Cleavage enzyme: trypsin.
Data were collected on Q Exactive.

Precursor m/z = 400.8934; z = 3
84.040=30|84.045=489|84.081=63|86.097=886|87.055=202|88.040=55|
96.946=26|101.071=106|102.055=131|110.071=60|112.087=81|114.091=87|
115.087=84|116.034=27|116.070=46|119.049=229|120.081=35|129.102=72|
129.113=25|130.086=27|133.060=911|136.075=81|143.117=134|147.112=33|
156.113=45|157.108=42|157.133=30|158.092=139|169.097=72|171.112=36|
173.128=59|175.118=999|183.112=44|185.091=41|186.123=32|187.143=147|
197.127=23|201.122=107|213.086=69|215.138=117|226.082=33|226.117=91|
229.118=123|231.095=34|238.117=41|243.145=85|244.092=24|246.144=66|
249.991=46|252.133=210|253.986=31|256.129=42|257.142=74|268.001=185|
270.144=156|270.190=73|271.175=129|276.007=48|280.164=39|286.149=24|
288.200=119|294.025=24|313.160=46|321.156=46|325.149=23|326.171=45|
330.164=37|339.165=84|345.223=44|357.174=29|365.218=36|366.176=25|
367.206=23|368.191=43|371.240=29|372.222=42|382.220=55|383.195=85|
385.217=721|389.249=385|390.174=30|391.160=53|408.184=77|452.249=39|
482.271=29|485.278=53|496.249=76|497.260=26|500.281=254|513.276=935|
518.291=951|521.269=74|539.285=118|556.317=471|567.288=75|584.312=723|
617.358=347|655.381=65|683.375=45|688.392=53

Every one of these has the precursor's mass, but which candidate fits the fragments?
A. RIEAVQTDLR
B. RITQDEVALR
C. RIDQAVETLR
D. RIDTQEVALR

Answer: C

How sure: 0.99
Ions assigned: 175.12 y_1; 288.20 y_2; 389.25 y_3; 518.29 y_4; 617.36 y_5; 688.39 y_6; 270.19 b_2; 385.22 b_3; 513.28 b_4; 257.14 b_4^2+; 584.31 b_5; 683.38 b_6; 157.11 y_1-18; 158.09 y_1-17; 271.18 y_2-17; 371.24 y_3-18; 372.22 y_3-17; 186.12 y_3-18^2+; 500.28 y_4-18; 367.21 b_3-18; 368.19 b_3-17; 496.25 b_4-17; 567.29 b_5-17; 129.11 a_1; 485.28 a_4; 556.32 a_5; 655.38 a_6; 143.12 internal AV-28; 171.11 internal AV; 187.14 internal TL-28; 197.13 internal TL-18; 201.12 internal ID-28; 213.09 internal ET-18; 215.14 internal TL; 229.12 internal ID; 231.10 internal ET; 244.09 internal DQ; 330.16 internal VET; 357.17 internal IDQ; 84.05 imm(E-18); 86.10 imm(L/I); 88.04 imm(D); 101.07 imm(Q); 102.06 imm(E); 112.09 imm(R-17)